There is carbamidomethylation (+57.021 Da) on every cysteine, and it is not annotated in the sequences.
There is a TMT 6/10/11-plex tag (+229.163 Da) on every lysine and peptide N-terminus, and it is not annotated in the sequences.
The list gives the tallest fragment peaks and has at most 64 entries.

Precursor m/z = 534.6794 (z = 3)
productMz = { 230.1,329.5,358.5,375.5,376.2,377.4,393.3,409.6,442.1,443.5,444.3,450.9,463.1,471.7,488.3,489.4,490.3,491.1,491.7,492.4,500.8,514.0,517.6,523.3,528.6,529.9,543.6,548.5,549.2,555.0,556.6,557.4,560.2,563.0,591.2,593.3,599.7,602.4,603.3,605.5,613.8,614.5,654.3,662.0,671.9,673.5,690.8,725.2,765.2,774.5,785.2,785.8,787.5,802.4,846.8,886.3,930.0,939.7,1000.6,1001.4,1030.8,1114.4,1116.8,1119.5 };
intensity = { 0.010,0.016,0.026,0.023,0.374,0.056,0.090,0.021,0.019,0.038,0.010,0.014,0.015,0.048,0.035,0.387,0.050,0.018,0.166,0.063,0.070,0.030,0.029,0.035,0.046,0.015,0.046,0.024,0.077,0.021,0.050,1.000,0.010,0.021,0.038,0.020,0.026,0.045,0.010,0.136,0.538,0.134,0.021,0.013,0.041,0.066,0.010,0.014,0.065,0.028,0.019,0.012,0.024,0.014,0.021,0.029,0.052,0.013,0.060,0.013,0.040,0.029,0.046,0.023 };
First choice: LVTELTNLIK
Posterior probability: 99%
Mods: only the fixed ones | Elemental formula: C68[13C]8H134N14[15N]2O20 | Share of listed intensity explained: 63% | Organism: Homo sapiens
Fragment assignments:
y1+: 376.2
y1+ isotope: 377.4
b5++: 393.3
y2+: 489.4
y2+ isotope: 490.3
b7-H2O++: 491.7
b7++: 500.8
b8++: 557.4
y3+: 602.4
y3+ isotope: 603.3
b9++: 613.8
b4-H2O+: 654.3
b7+: 1000.6
b7+ isotope: 1001.4

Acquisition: The sample derives from Homo sapiens. Experimental condition: material: cell line lysate. The sample was digested using trypsin. Fragmentation was carried out by CID, with Orbitrap Fusion as the instrument. MS2 resolution: low (0.5 m/z tolerance).